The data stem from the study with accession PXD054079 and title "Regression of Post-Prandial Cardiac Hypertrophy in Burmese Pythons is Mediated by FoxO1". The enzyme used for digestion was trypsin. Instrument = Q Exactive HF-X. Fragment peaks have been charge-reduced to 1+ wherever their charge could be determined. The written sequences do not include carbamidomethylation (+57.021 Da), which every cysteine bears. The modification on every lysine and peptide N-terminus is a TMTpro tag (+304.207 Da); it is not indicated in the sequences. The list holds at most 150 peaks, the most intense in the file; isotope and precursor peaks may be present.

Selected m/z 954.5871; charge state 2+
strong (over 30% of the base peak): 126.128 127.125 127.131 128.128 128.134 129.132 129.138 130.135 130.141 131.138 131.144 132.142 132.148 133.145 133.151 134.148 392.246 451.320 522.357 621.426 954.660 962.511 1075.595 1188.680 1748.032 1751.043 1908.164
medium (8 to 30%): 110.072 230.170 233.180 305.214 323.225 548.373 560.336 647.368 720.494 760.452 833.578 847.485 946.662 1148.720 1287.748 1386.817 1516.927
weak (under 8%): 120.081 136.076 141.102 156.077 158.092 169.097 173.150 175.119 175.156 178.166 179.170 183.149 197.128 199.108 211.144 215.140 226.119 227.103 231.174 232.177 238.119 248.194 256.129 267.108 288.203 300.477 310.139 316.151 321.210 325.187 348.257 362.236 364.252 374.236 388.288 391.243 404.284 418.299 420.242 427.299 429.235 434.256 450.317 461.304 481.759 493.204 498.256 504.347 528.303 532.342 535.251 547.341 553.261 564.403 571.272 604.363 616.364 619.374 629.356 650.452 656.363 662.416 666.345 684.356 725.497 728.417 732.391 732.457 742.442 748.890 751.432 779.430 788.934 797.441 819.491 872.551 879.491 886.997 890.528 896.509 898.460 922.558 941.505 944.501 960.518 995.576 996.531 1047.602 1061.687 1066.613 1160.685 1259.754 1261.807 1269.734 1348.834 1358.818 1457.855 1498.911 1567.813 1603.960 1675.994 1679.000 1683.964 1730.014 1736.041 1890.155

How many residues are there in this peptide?
Number of residues: 13.

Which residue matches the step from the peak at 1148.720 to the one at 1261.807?
A gap of 113.087 fits leucine or isoleucine (L/I), residue mass 113.084.

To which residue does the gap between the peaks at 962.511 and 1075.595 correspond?
Gap 113.084: leucine or isoleucine (L/I), residue mass 113.084.

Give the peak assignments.
y1 +K = 451.32, y2 +A = 522.36, y3 +V = 621.43, y4 +V = 720.49, y5 +I = 833.58, y6 +I = 946.66, y7 +D = 1061.69, y8 +S = 1148.72, y9 +L = 1261.81, y10 +S = 1348.83, y12 +PA = 1516.93, b1 +S = 392.25, b3 +PA = 560.34, b4 +S = 647.37, b5 +L = 760.45, b6 +S = 847.49, b7 +D = 962.51, b8 +I = 1075.60, b9 +I = 1188.68, b10 +V = 1287.75, b11 +V = 1386.82, b12 +A = 1457.86, y2-H2O = 504.35, y12-H2O = 1498.91, b4-H2O = 629.36, b5-H2O = 742.44, b7-H2O = 944.50, b10-H2O = 1269.73, a1 = 364.25, a2 = 461.30, a3 = 532.34, a4 = 619.37, a5 = 732.46, a6 = 819.49, a8 = 1047.60, a9 = 1160.69, a10 = 1259.75, a11 = 1358.82, p = 1908.16, int PA-CO = 141.10, int PA = 169.10, int PAS-H2O = 238.12, int PAS = 256.13, int LSD = 316.15, int LSDI = 429.24, int PASLSD = 571.27, tag ion = 305.21, reporter ion = 126.13, reporter ion = 127.13, reporter ion = 127.13, reporter ion = 128.13, reporter ion = 128.13, reporter ion = 129.13, reporter ion = 129.14, reporter ion = 130.14, reporter ion = 130.14, reporter ion = 131.14, reporter ion = 131.14, reporter ion = 132.14, reporter ion = 132.15, reporter ion = 133.15, reporter ion = 133.15, reporter ion = 134.15

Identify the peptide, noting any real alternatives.
SPASLSDIIVVAK
Reliability: 99%
Other contenders: nothing close